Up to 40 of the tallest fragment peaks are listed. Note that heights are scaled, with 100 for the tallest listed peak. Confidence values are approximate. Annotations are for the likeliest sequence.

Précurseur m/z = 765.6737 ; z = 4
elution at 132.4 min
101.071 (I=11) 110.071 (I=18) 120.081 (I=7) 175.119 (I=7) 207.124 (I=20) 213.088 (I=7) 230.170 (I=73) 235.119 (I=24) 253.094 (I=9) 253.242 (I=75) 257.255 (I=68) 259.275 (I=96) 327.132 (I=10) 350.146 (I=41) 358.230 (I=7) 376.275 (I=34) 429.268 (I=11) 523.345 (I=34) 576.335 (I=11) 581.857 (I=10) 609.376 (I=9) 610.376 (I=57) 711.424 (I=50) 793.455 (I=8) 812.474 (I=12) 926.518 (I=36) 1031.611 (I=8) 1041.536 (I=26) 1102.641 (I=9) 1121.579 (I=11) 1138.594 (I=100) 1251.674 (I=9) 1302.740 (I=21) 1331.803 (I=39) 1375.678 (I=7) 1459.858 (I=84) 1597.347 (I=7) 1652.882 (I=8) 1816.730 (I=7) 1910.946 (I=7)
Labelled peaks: 101.071 is imm Q; 110.071 is imm H; 120.081 is imm F; 207.124 is internal PH-CO; 213.088 is internal PD; 230.170 is tag ion; 235.119 is internal PH; 253.094 is internal HD; 327.132 is internal PDN; 350.146 is internal PHD; 358.230 is b1; 376.275 is y1; 429.268 is b2; 523.345 is y2; 576.335 is b3; 610.376 is y3; 711.424 is y4; 812.474 is y5; 926.518 is y6; 1041.536 is y7; 1121.579 is y8-NH3; 1138.594 is y8; 1251.674 is y9; 1331.803 is b8; 1459.858 is b9
Top candidate: [TMT6plex]-QAFLK[TMT6plex]DVAQPHDLPDNTTSFK[TMT6plex] - 99%
PTMs: a TMT 6/10/11-plex tag on the N-terminus, a TMT 6/10/11-plex tag on K5 and a TMT 6/10/11-plex tag on K21 | Calculated mass: 3058.6696 Da | Precursor mass error: -1.3 ppm | Share of listed intensity explained: 68% | Measured neutral mass: 3058.666 Da | Order taken from the database: L4-A8, P10-D12

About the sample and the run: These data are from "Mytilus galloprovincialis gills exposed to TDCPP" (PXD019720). Sample organism: Mytilus galloprovincialis. Recorded for this sample: run type: fraction series; material: gills; mixed conditions: control, solvent control (acetone) and TDCPP 10 µg/L at 7 and 28 days; extract: high pH reversed-phase peptide fraction; fraction: fraction 6. Protease used: trypsin. Acquisition was done on LTQ Orbitrap Elite.